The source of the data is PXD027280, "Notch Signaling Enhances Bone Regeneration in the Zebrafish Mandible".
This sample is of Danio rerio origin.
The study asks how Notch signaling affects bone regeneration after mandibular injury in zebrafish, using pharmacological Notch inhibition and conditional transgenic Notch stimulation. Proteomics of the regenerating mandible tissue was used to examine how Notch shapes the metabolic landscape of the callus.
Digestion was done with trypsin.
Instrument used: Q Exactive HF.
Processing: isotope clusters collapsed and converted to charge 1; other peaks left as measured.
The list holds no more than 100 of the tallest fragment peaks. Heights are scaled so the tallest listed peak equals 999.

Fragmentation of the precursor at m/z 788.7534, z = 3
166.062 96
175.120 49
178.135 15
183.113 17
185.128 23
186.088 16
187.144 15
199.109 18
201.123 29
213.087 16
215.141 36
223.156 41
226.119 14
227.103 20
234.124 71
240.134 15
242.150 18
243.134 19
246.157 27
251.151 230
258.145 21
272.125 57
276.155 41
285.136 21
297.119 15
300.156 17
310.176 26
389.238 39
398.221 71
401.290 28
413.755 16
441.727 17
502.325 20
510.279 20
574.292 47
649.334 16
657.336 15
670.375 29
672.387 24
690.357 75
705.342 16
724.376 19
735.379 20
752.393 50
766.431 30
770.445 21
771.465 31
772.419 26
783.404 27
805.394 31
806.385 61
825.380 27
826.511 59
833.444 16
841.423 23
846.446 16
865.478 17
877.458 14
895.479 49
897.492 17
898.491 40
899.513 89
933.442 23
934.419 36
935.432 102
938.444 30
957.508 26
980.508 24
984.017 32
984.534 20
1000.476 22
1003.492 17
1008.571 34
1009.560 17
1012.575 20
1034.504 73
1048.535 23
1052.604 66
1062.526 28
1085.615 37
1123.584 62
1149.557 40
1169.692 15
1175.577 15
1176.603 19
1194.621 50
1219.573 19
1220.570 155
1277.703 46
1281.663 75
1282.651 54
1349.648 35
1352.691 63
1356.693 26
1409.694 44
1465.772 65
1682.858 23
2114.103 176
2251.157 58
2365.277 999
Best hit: IHFGTTGK[Carbamidomethyl]LASADIETYLLEK [0.70]; else none of these [0.30]
Measured neutral mass: 2363.238 Da
Annotation:
| m/z | ion |
|---|---|
| 223.156 | a2 |
| 251.151 | b2 |
| 258.145 | y2-H2O |
| 276.155 | y2 |
| 300.156 | internal ADI |
| 389.238 | y3 |
| 398.221 | b3 |
| 441.727 | b8-NH3++ |
| 502.325 | y4 |
| 657.336 | b6 |
| 724.376 | y13-H2O++ |
| 735.379 | b14++ |
| 766.431 | y6 |
| 841.423 | b16-H2O++ |
| 877.458 | y7-H2O |
| 895.479 | y7 |
| 984.017 | y18++ |
| 1008.571 | y8 |
| 1012.575 | b9 |
| 1048.535 | y19-H2O++ |
| 1123.584 | y9 |
| 1176.603 | y10-H2O |
| 1194.621 | y10 |
| 1281.663 | y11 |
| 1352.691 | y12 |
| 1356.693 | b13 |
| 1465.772 | y13 |
| 1682.858 | b16-NH3 |
| 2114.103 | y19 |
| 2251.157 | y20 |